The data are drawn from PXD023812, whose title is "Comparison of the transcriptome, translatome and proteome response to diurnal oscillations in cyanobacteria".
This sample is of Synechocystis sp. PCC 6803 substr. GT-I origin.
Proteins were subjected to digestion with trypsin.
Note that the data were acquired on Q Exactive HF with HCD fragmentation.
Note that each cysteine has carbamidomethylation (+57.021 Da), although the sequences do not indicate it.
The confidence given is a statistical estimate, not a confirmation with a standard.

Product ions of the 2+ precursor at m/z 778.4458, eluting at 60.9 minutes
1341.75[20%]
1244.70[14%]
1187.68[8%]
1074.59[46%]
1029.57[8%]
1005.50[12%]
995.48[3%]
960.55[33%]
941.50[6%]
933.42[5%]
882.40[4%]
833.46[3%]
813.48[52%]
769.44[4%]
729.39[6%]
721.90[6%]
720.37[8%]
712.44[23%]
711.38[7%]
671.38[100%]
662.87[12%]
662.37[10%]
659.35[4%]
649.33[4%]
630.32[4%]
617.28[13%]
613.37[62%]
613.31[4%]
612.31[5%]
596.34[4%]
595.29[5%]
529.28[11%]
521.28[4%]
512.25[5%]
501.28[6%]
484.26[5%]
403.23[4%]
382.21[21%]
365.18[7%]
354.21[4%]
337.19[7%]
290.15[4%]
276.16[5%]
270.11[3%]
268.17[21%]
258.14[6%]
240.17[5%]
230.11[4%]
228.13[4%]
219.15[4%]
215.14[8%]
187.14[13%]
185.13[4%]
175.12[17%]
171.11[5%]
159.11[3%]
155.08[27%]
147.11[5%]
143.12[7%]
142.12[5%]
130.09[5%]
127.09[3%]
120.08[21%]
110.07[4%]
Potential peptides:
1) LTPGLNFTVPILDR (secure, 99%)
Elemental formula: C72H118N18O20
Precursor error: +0.0 ppm
Bonds covered: 12 of 13
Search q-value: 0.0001
Protein: Uncharacterized protein slr1128 (slr1128, P72655)
Protein's organism: Synechocystis sp.
Measured neutral mass: 1554.877 Da
Stretches of unproven order: P10-I11
Fragment annotation:
m/z 120.08: imm. F
m/z 127.09: PG-CO internal
m/z 143.12: GL-CO internal
m/z 155.08: PG internal
m/z 171.11: GL internal
m/z 175.12: y1
m/z 187.14: a2
m/z 215.14: b2
m/z 228.13: LN internal
m/z 268.17: PGL internal
m/z 290.15: y2
m/z 382.21: PGLN internal
m/z 403.23: y3
m/z 529.28: PGLNF internal
m/z 596.34: b6
m/z 613.37: y5
m/z 630.32: PGLNFT internal
m/z 662.37: y12-H2O++
m/z 662.87: y12-NH3++
m/z 671.38: y12++
m/z 712.44: y6
m/z 721.90: y13++
m/z 769.44: p-H2O++
m/z 813.48: y7
m/z 960.55: y8
m/z 1074.59: y9
m/z 1187.68: y10
m/z 1244.70: y11
m/z 1341.75: y12